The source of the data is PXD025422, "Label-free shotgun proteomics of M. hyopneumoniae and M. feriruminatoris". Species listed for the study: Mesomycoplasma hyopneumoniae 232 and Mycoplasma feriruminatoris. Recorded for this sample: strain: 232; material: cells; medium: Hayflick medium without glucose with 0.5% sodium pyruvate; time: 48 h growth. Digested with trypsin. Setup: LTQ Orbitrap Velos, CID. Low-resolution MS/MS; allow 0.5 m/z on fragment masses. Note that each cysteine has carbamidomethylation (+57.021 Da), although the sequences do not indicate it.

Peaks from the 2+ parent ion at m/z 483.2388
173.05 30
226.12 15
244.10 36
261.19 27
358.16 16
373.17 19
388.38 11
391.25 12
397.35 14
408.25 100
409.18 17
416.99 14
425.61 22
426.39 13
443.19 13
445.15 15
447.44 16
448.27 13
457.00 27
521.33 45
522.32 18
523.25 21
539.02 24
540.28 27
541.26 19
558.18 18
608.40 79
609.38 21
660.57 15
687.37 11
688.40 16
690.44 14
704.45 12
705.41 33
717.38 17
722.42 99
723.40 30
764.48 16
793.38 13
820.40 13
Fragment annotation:
261.19	y2
408.25	y3
521.33	y4
608.40	y5
722.42	y6
793.38	y7
397.35	y7^2
173.05	b2
244.10	b3
358.16	b4
445.15	b5
558.18	b6
705.41	b7
391.25	y3-17
226.12	b3-18
540.28	b6-18
687.37	b7-18
688.40	b7-17
409.18	y3 13C
522.32	y4 13C
609.38	y5 13C
723.40	y6 13C
Possible identities:
#1 DGANSIFNK (99%)
Mods: none
Elemental formula: C41H64N12O15
Calculated mass: 964.4614 Da
Mass error: +1.7 ppm
Intensity explained: 70%
Precursor neutral mass: 964.463 Da
Order not shown by the fragments: D1-G2, N8-K9